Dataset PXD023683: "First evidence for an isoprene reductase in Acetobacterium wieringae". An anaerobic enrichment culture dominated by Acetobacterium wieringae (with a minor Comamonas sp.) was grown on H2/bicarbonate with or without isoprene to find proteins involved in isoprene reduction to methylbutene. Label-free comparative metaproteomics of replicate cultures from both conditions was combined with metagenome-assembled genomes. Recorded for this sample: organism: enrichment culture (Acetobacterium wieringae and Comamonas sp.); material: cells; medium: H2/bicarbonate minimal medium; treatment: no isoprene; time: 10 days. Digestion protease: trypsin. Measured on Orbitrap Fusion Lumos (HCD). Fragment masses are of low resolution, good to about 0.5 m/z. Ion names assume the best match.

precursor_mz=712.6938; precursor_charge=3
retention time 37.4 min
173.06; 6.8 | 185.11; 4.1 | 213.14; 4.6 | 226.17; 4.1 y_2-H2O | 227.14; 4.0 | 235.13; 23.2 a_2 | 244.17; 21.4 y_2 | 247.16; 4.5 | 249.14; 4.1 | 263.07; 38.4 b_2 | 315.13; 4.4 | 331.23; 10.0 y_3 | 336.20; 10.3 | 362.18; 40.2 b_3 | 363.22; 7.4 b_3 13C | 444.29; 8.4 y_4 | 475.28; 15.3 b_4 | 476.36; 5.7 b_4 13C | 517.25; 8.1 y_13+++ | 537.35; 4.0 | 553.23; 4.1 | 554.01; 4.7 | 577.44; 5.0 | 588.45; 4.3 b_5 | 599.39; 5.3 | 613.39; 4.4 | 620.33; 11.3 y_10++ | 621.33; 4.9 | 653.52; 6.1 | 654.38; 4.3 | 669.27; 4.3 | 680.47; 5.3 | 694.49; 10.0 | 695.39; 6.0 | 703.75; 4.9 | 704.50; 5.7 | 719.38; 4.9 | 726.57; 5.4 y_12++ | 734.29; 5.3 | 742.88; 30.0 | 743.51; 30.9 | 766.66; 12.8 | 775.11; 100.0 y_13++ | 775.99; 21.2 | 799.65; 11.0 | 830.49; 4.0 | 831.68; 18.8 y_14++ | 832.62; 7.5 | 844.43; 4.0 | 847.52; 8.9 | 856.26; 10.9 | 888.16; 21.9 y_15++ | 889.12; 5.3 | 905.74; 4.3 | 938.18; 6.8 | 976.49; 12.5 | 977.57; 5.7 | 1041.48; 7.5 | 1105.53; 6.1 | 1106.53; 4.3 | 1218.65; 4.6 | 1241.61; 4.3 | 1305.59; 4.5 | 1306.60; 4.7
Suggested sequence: DFVLIPPDRVDYM(+15.99)DISPK (99%)
PTMs: oxidation on M13 | Formula: C97H150N22O30S | Monoisotopic mass: 2135.0609 Da | Precursor mass error: -0.6 ppm | Share of listed intensity explained: 50% | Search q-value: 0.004